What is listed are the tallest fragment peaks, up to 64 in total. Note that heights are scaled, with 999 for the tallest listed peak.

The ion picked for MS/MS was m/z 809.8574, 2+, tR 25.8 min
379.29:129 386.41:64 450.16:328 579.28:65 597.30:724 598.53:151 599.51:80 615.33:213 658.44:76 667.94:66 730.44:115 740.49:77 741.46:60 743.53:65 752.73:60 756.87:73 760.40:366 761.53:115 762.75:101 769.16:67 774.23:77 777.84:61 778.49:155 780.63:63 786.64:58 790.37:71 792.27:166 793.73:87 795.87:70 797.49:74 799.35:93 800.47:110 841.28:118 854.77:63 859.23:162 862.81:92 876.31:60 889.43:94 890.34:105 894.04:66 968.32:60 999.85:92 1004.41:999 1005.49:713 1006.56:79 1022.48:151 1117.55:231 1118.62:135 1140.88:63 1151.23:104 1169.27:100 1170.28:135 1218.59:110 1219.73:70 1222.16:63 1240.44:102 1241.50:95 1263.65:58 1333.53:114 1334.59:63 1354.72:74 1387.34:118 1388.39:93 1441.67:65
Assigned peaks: 379.29 is y3 +M[+15.9949]GR, 450.16 is y4 +A, 597.30 is y5 +F, 760.40 is y6 +Y, 889.43 is y7 +Q[+0.9840], 1004.41 is y8 +D, 1117.55 is y9 +I, 1218.59 is y10 +T, 1333.53 is y11 +D, 615.33 is b6, 730.44 is b7 +D, 1022.48 is b9 +Q[+0.9840]Y, 1240.44 is b11 +FA, 579.28 is y5-H2O, 761.53 is y6 13C, 1005.49 is y8 13C, 1118.62 is y9 13C, 1219.73 is y10 13C, 1241.50 is b11 13C, 1334.59 is y11 13C
Best candidate: DGLDTIDQ[+0.9840]YFAM[+15.9949]GR
Reliability: near certain
Elemental formula: C69H103N17O26S; Error: +1.3 ppm; Matched intensity: 57%; Backbone bonds with an ion: 9 of 13; Source protein: 5-methyltetrahydropteroyltriglutamate--homocysteine S-methyltransferase (LEL_09810, A0A162LFQ0); Residues: 86-99; Order not fixed by the main ion series: D1-L3, M12-R14

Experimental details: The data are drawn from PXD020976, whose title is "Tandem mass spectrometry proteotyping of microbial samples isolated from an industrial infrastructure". The sample was digested using trypsin. Acquired on LTQ Orbitrap. Fragment masses are of low resolution, good to about 0.5 m/z.